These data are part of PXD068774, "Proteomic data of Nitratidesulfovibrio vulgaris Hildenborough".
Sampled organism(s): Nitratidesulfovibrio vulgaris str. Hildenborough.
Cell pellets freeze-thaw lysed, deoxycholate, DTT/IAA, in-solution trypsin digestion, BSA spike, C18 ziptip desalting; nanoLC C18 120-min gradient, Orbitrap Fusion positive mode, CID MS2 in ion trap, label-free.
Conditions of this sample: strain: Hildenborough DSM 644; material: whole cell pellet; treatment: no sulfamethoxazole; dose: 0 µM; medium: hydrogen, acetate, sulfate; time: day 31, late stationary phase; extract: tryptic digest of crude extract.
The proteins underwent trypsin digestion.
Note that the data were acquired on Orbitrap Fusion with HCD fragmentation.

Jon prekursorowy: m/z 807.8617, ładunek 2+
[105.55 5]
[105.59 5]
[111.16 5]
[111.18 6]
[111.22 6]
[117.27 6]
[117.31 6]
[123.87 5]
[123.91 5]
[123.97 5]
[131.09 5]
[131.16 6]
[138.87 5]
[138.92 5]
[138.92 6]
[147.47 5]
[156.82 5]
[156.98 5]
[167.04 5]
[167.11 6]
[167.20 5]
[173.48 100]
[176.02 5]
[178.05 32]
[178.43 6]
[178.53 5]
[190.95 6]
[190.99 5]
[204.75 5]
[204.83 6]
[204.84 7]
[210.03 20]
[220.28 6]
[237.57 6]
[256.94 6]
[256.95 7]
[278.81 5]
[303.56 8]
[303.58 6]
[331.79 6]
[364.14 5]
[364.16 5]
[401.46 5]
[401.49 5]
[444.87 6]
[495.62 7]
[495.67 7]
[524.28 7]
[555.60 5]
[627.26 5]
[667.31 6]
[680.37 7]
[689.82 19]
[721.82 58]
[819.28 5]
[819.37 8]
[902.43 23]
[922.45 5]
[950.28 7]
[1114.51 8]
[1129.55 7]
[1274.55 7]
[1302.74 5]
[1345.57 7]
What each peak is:
| m/z | ion |
|---|---|
| 524.28 | y4 |
| 680.37 | y6 +GV |
| 1114.51 | y10 |
| 1274.55 | y11 +C[Carbamidomethyl] |
| 1345.57 | y12 +A |
| 721.82 | y13++ +P |
| 689.82 | y13-CH4SO++ |
Interpretation: ATPAC[Carbamidomethyl]TM[Oxidation]ADGVDYVK (prob. 0.90)
PTMs: carbamidomethylation on C5 and oxidation on M7; Formula: C67H107N17O25S2; Calculated mass: 1613.7065 Da; Mass error: +1.4 ppm; Matched intensity: 19%; Bonds covered: 6 of 14; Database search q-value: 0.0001